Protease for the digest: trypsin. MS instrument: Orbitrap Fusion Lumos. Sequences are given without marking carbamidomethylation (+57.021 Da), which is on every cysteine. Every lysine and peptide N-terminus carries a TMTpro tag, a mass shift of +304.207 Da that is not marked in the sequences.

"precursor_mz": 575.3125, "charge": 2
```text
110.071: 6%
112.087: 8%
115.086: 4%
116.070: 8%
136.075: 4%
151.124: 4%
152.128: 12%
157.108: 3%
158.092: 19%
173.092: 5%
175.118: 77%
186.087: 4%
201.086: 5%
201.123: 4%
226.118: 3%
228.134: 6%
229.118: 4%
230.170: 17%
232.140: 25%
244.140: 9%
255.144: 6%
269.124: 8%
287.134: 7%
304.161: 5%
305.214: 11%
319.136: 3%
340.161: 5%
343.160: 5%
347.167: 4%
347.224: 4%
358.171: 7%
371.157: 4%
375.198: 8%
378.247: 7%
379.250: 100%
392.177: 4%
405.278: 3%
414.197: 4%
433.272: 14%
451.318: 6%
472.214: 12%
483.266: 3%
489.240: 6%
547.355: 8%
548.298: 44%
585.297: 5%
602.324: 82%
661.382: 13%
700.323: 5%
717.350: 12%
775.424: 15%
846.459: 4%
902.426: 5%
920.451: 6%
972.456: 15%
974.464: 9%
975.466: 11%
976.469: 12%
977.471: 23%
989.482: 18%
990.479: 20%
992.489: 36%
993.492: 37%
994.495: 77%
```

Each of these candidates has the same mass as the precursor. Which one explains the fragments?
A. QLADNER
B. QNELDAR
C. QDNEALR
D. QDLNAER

Final answer: D, QDLNAER. Matched b and y ions: 5 for A, 3 for B, 5 for C and 11 for D.

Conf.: near certain
Assigned peaks:
immonium R-NH3	112.087
y1-H2O	157.108
y1-NH3	158.092
y1	175.118
y2-NH3	287.134
y2	304.161
tag ion	305.214
internal-DLN	343.160
y3-NH3	358.171
y3	375.198
a1	405.278
internal-DLNA	414.197
b1	433.272
y4-NH3	472.214
y4	489.240
b2	548.298
y5-NH3	585.297
y5	602.324
b3	661.382
y6-NH3	700.323
y6	717.350
b4	775.424
b5	846.459